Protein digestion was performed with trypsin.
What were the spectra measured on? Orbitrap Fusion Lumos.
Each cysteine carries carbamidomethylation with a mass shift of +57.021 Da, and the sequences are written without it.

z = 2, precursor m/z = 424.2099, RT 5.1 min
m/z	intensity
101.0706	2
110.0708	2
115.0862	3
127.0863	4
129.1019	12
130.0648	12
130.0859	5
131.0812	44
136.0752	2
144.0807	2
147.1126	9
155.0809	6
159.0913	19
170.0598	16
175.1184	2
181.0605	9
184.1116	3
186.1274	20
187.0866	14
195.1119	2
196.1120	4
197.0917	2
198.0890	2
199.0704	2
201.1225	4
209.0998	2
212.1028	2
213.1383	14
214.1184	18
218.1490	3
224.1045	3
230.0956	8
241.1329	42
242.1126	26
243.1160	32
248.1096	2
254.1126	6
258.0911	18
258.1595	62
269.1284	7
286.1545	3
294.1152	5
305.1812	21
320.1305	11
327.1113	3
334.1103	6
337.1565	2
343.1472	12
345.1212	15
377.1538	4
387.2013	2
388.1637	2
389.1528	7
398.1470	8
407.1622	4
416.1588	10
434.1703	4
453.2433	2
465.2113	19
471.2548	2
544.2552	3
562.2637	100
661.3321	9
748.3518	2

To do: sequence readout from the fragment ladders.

Neutral precursor mass: 846.405 Da, from m/z 424.2099 at charge 2+.

Start at 19.018 (water plus a proton) and follow the y series from the C-terminus:
y1 147.1126: +128.0948 = K
y2 218.1490: +71.0364 = A
y3 305.1812: +87.0322 = S
y4 465.2113: +160.0301 = C(+57.02)
y5 562.2637: +97.0524 = P
y6 661.3321: +99.0684 = V
Remaining mass between the last y ion and MH+: 186.08 = W

Result: WVPCSAK, 846.406 Da (calculated).

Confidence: 99%
Assignments:
  129.1019 y(1)-18
  130.0859 y(1)-17
  147.1126 y(1)
  159.0913 immonium W
  201.1225 y(2)-17
  218.1490 y(2)
  224.1045 y(4)-18^2
  258.1595 a(2)
  286.1545 b(2)
  305.1812 y(3)
  327.1113 internal PCS-18
  345.1212 internal PCS
  416.1588 internal PCSA
  465.2113 y(4)
  544.2552 y(5)-18
  562.2637 y(5)
  661.3321 y(6)